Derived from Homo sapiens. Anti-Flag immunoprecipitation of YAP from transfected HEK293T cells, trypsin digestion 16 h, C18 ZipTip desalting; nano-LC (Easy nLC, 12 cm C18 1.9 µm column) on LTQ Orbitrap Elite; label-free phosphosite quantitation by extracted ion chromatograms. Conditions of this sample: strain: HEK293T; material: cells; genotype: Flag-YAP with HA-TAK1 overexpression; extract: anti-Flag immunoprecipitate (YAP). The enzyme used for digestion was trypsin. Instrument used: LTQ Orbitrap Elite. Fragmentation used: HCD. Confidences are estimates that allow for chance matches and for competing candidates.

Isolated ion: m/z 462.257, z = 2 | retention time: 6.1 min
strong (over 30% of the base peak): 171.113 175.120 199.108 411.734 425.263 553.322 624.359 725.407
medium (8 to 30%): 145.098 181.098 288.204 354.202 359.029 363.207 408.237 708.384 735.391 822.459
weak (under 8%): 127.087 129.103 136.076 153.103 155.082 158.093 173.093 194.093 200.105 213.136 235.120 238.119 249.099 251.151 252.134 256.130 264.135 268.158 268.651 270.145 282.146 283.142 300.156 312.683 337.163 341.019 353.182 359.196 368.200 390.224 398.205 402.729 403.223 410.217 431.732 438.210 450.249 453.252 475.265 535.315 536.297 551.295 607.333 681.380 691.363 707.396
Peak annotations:
175.12: y1
288.20: y2
425.26: y3
553.32: y4
624.36: y5
312.68: y5^2
725.41: y6
363.21: y6^2
822.46: y7
411.73: y7^2
199.11: b2
300.16: b3
158.09: y1-NH3
408.24: y3-NH3
535.32: y4-H2O
536.30: y4-NH3
268.65: y4-NH3^2
607.33: y5-NH3
707.40: y6-H2O
708.38: y6-NH3
354.20: y6-H2O^2
402.73: y7-H2O^2
403.22: y7-NH3^2
181.10: b2-H2O
282.15: b3-H2O
353.18: b4-H2O
171.11: a2
453.25: precursor-H2O^2
145.10: internal TA-CO
155.08: internal TA-H2O
173.09: internal TA
200.11: internal AQ
251.15: internal HL
252.13: internal PTA-H2O
270.15: internal PTA
337.16: internal AQH
398.21: internal PTAQ
438.21: internal TAQH
450.25: internal AQHL
Possible identities: {"TPTAQHLR": "99%"}
Theoretical neutral mass: 922.4985 Da; Cleavages seen: 7 of 7; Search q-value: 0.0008; Taxon: Homo sapiens; Stretches of unproven order: none